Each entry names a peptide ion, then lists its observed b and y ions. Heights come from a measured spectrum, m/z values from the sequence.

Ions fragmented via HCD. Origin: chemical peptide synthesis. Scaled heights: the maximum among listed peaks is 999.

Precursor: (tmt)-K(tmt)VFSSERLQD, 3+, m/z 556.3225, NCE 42
134.045 = 330 <y1> / 262.103 = 200 <y2> / 294.218 = 999 <b1^2> / 343.752 = 559 <b2^2>
375.187 = 50 <y3> / 417.286 = 470 <b3^2> / 460.802 = 589 <b4^2> / 504.318 = 599 <b5^2>
531.289 = 400 <y4> / 568.839 = 869 <b6^2> / 587.428 = 170 <b1> / 660.331 = 60 <y5>
686.497 = 60 <b2> / 747.363 = 160 <y6> / 833.565 = 30 <b3> / 834.395 = 270 <y7>
981.464 = 290 <y8> / 1080.532 = 240 <y9> / 1136.672 = 60 <b6>

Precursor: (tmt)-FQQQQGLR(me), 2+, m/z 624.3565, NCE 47
189.135 = 999 <y1> / 302.219 = 30 <y2> / 359.240 = 90 <y3> / 377.239 = 649 <b1>
487.299 = 70 <y4> / 505.297 = 609 <b2> / 615.357 = 50 <y5> / 633.356 = 310 <b3>
743.416 = 40 <y6> / 761.414 = 160 <b4> / 871.474 = 60 <y7> / 889.473 = 60 <b5>
946.494 = 60 <b6>

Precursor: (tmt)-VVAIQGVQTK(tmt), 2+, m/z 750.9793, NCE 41
329.239 = 859 <b1> / 376.276 = 330 <y1> / 428.307 = 739 <b2> / 477.323 = 350 <y2>
499.344 = 999 <b3> / 605.382 = 280 <y3> / 612.428 = 300 <b4> / 704.450 = 90 <y4>
740.487 = 190 <b5> / 761.472 = 250 <y5> / 797.508 = 240 <b6> / 889.530 = 140 <y6>
896.577 = 90 <b7> / 1002.615 = 70 <y7> / 1024.635 = 40 <b8> / 1073.652 = 80 <y8>
1172.720 = 70 <y9>

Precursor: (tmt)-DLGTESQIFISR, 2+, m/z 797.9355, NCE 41
175.119 = 519 <y1> / 262.151 = 180 <y2> / 345.197 = 999 <b1> / 375.235 = 100 <y3>
458.281 = 190 <b2> / 515.303 = 230 <b3> / 522.303 = 150 <y4> / 616.350 = 270 <b4>
635.388 = 70 <y5> / 745.393 = 450 <b5> / 763.446 = 40 <y6> / 832.425 = 280 <b6>
850.478 = 310 <y7> / 960.484 = 719 <b7> / 979.521 = 60 <y8> / 1073.568 = 220 <b8>
1080.568 = 70 <y9> / 1137.590 = 250 <y10> / 1220.636 = 80 <b9> / 1250.674 = 509 <y11>
1420.752 = 100 <b11>

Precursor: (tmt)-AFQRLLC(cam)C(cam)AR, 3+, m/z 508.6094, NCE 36
175.119 = 799 <y1> / 246.156 = 120 <y2> / 283.612 = 80 <y4^2> / 301.207 = 480 <b1>
340.154 = 40 <y5^2> / 366.721 = 480 <b4^2> / 406.187 = 240 <y3> / 423.263 = 240 <b5^2>
448.276 = 679 <b2> / 474.747 = 40 <y7^2> / 479.805 = 559 <b6^2> / 538.776 = 40 <y8^2>
559.821 = 400 <b7^2> / 566.217 = 999 <y4> / 576.334 = 240 <b3> / 612.310 = 200 <y9^2>
639.836 = 400 <b8^2> / 675.355 = 320 <b9^2> / 679.301 = 839 <y5> / 792.385 = 599 <y6>

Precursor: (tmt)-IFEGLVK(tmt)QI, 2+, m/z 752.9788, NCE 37
260.160 = 20 <y2> / 343.254 = 999 <b1> / 490.323 = 270 <b2> / 617.418 = 450 <y3>
619.365 = 320 <b3> / 623.402 = 350 <b7^2> / 676.387 = 230 <b4> / 687.431 = 250 <b8^2>
716.487 = 200 <y4> / 789.471 = 330 <b5> / 829.571 = 50 <y5> / 886.592 = 240 <y6>
888.539 = 240 <b6> / 1015.635 = 110 <y7> / 1162.703 = 290 <y8>

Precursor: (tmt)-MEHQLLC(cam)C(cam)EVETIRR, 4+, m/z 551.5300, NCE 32
175.119 = 140 <y1> / 273.180 = 60 <y4^2> / 314.160 = 230 <b3^2> / 337.701 = 20 <y5^2>
361.211 = 40 <b1> / 378.189 = 999 <b4^2> / 387.235 = 140 <y6^2> / 408.194 = 140 <y9^3>
434.731 = 330 <b5^2> / 445.888 = 40 <y10^3> / 451.756 = 40 <y7^2> / 490.253 = 400 <b2>
526.269 = 20 <y12^3> / 531.772 = 190 <y8^2> / 571.288 = 50 <b7^2> / 571.956 = 20 <y13^3>
611.787 = 689 <y9^2> / 627.312 = 549 <b3> / 651.304 = 20 <b8^2> / 668.329 = 979 <y10^2>
674.394 = 30 <y5> / 677.000 = 20 <b14^3> / 715.825 = 60 <b9^2> / 724.871 = 869 <y11^2>
755.371 = 70 <b4> / 765.359 = 20 <b10^2> / 773.463 = 20 <y6> / 788.900 = 280 <y12^2>
829.881 = 10 <b11^2> / 868.455 = 30 <b5> / 981.539 = 10 <b6>

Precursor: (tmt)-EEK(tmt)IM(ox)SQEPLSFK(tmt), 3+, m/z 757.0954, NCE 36
359.213 = 100 <b1> / 376.276 = 310 <y1> / 410.760 = 100 <y5^2> / 423.260 = 100 <b3^2>
479.802 = 160 <b4^2> / 488.255 = 90 <b2> / 523.344 = 260 <y2> / 553.320 = 90 <b5^2>
596.836 = 50 <b6^2> / 610.376 = 500 <y3> / 660.865 = 120 <b7^2> / 712.886 = 20 <y10^2>
723.460 = 170 <y4> / 773.913 = 50 <b9^2> / 820.513 = 999 <y5> / 830.455 = 40 <b10^2>
845.513 = 70 <b3> / 873.971 = 30 <b11^2> / 891.515 = 10 <y11^2> / 949.556 = 170 <y6>
956.037 = 20 <y12^2> / 958.597 = 60 <b4> / 1077.614 = 50 <y7> / 1105.633 = 10 <b5>
1164.646 = 100 <y8> / 1449.766 = 30 <b8> / 1894.003 = 20 <b12>

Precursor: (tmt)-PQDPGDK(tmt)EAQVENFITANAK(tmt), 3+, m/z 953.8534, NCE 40
376.276 = 320 <y1> / 447.313 = 200 <y2> / 455.282 = 100 <b2> / 561.356 = 180 <y3>
570.308 = 999 <b3> / 598.837 = 20 <b7^2> / 632.393 = 170 <y4> / 663.359 = 90 <b8^2>
698.877 = 80 <b9^2> / 724.383 = 20 <b5> / 733.441 = 330 <y5> / 762.907 = 210 <b10^2>
812.441 = 60 <b11^2> / 839.410 = 190 <b6> / 846.525 = 110 <y6> / 876.962 = 110 <b12^2>
933.984 = 130 <b13^2> / 1007.518 = 60 <b14^2> / 1011.075 = 30 <y14^2> / 1068.589 = 30 <y15^2>
1107.636 = 60 <y8> / 1145.626 = 90 <y17^2> / 1236.679 = 50 <y9> / 1325.710 = 20 <b8>
1335.747 = 20 <y10>

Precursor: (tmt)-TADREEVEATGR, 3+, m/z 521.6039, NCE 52
175.119 = 999 <y1> / 232.140 = 270 <y2> / 331.218 = 552 <b1> / 333.188 = 259 <y3>
337.195 = 129 <b4^2> / 401.716 = 71 <b5^2> / 402.255 = 470 <b2> / 404.225 = 823 <y4>
466.238 = 717 <b6^2> / 515.772 = 212 <b7^2> / 517.282 = 940 <b3> / 523.765 = 176 <y9^2>
533.268 = 646 <y5> / 580.293 = 364 <b8^2> / 632.336 = 376 <y6> / 761.379 = 212 <y7>
890.421 = 200 <y8>